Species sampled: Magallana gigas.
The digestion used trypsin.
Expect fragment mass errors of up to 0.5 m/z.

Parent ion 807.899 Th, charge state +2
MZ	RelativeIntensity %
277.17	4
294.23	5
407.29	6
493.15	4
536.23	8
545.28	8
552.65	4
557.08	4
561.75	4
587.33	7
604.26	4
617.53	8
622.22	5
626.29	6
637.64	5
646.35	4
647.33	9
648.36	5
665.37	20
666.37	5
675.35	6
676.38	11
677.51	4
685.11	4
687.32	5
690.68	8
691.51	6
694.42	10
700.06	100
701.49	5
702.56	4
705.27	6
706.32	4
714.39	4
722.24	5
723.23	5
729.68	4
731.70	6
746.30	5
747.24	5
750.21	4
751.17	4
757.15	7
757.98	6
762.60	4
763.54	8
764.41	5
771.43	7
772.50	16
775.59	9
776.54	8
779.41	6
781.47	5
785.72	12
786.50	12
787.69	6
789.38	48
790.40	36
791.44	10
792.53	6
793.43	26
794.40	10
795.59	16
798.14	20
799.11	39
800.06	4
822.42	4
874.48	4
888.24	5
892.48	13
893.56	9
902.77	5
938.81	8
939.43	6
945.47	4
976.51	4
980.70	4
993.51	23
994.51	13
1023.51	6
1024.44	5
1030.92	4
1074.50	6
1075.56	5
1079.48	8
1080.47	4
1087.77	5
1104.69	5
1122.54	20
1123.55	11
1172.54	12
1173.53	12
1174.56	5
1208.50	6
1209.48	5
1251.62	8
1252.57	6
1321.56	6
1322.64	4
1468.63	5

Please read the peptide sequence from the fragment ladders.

The precursor at m/z 807.899 with charge 2+ has a neutral mass of 1613.783 Da.

y ions: C-terminus first, starting mass water plus a proton (19.018):
y2 294.23: +275.21 = perhaps F + K/Q, or K/Q + M(+15.99) (order unknown)
y3 407.29: +113.06 = L/I
y4 536.23: +128.94 = E
y5 665.37: +129.14 = E
y6 793.43: +128.06 = K/Q
y7 892.48: +99.05 = V
y8 993.51: +101.03 = T
y9 1122.54: +129.03 = E
y10 1251.62: +129.08 = E
Going from the last y ion to the whole peptide (MH+): 363.17 = a stretch of undetermined residues

b series, N-terminal residue first, counted from a proton (1.007):
b(n) 493.15: +492.14 = a stretch of undetermined residues
b(n) 622.22: +129.07 = E
b(n) 723.23: +101.01 = T
b(n) 822.42: +99.19 = V
b(n) 1079.48: +257.06 = perhaps A + W, or E + K/Q, or R + T (order unknown)
b(n) 1208.50: +129.02 = E
b(n) 1321.56: +113.06 = L/I
b(n) 1468.63: +147.07 = F
Interval from the last b ion to the full peptide (MH+ less H2O): 128.15 = K/Q

These singly charged ions give only part of the sequence: [gap 363.17]EETV(K/Q)EELF(K/Q). L = Leu or Ile.

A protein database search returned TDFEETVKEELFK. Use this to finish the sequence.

363.17 = TDF (calculated 363.143)
Calculated mass 1613.782 Da; observed 1613.783 Da.

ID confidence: very high
Identified fragments:
- 700.06: y(11)++
- 799.11: p-H2O++
- 793.43: y(6)
- 993.51: y(8)
- 665.37: y(5)
- 1122.54: y(9)
- 892.48: y(7)
- 994.51: y(8) iso1
- 1123.55: y(9) iso1
- 794.40: y(6) iso1
- 647.33: y(5)-H2O
- 893.56: y(7) iso1
- 1079.48: b(9)
- 1251.62: y(10)
- 617.53: y(10)-H2O++
- 536.23: y(4)
- 407.29: y(3)
- 626.29: y(10)++
- 1208.50: b(10)
- 1321.56: b(11)
- 1252.57: y(10) iso1
- 705.27: b(6)-H2O
- 666.37: y(5) iso1
- 723.23: b(6)
- 622.22: b(5)
- 294.23: y(2)
- 1468.63: b(12)
- 1209.48: b(10) iso1
- 561.75: y(9)++
- 822.42: b(7)
- 277.17: y(2)-NH3
- 874.48: y(7)-H2O
- 493.15: b(4)
- 1080.47: b(9) iso1
- 604.26: b(5)-H2O
- 1322.64: b(11) iso1
- 976.51: y(8)-NH3